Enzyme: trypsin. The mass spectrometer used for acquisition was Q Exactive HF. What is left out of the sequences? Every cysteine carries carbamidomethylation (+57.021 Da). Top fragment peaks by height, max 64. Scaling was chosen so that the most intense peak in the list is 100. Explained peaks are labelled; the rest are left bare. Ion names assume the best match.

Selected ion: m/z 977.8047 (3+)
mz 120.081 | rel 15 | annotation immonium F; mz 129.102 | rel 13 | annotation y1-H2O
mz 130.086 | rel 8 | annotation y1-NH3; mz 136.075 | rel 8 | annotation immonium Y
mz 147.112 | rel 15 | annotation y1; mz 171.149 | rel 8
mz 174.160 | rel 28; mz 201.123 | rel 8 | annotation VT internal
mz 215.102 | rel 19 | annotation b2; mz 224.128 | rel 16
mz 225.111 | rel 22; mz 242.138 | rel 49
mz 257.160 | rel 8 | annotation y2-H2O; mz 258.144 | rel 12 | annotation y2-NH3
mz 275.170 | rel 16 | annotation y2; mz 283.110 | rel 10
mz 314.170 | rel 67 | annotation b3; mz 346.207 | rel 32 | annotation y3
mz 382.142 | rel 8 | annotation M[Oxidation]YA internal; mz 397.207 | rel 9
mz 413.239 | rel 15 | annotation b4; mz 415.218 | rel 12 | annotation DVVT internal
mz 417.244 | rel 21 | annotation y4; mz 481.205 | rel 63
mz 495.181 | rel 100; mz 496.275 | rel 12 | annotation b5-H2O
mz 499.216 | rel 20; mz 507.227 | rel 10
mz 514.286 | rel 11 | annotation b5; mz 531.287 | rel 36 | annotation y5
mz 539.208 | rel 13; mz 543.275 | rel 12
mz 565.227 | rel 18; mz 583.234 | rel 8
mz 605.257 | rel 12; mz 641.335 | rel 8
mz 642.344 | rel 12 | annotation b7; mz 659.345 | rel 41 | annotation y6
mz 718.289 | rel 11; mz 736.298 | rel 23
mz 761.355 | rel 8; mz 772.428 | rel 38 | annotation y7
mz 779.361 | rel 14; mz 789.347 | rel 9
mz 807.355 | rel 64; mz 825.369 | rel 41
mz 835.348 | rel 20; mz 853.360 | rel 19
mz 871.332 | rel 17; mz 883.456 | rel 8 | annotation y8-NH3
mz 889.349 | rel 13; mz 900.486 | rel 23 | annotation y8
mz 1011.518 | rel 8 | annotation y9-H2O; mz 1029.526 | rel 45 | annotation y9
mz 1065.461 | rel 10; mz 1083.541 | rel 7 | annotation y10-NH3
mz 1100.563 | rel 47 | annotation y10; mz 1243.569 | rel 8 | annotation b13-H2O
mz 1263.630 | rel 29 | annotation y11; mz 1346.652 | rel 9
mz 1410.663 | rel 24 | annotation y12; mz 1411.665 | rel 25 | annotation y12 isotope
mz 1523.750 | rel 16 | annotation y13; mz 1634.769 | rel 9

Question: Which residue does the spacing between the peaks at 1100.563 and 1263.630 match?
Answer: Measured gap 163.067 versus residue mass 163.063: a match to tyrosine (Y).

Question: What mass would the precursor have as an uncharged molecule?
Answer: 2930.392 Da, calculated as (m/z − 1.00728) × 3.

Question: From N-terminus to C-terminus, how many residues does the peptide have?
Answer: 27 residues.

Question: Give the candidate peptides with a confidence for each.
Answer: VDVVTGATESSNTFIM[Oxidation]YAEQLQNAAQK
Est. probability: 99%

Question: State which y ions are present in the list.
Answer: y1, y2, y3, y4, y5, y6, y7, y8, y9, y10, y11, y12 and y13.

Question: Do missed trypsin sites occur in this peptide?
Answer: No, none.

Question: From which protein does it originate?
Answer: FMN-binding protein (JH395_10780, A0A0G9FFT9, Lactiplantibacillus plantarum), residues 267 to 293 (not unique: other genes encoding it, 1).

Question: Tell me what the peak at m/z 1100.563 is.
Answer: That peak, m/z 1100.563, is y10: the last 10 residues (AEQLQNAAQK), charge 1+.